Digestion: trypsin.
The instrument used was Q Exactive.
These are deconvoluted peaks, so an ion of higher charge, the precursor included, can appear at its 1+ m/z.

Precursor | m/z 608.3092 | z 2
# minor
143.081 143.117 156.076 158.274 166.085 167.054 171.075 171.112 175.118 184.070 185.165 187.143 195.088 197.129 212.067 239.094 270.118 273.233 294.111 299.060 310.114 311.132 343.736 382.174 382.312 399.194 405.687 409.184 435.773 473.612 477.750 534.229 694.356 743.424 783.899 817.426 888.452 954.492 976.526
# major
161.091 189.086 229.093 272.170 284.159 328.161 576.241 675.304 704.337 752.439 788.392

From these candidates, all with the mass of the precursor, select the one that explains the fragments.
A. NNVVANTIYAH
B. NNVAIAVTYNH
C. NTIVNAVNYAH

It is B, NNVAIAVTYNH.

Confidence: 0.99
Peak identities: 156.076 is y1+, 212.067 is b2-NH3+, 229.093 is b2+, 270.118 is y2+, 311.132 is b3-NH3+, 328.161 is b3+, 382.174 is b4-NH3+, 399.194 is b4+, 534.229 is y4+, 704.337 is y6+, 817.426 is y7+, 888.452 is y8+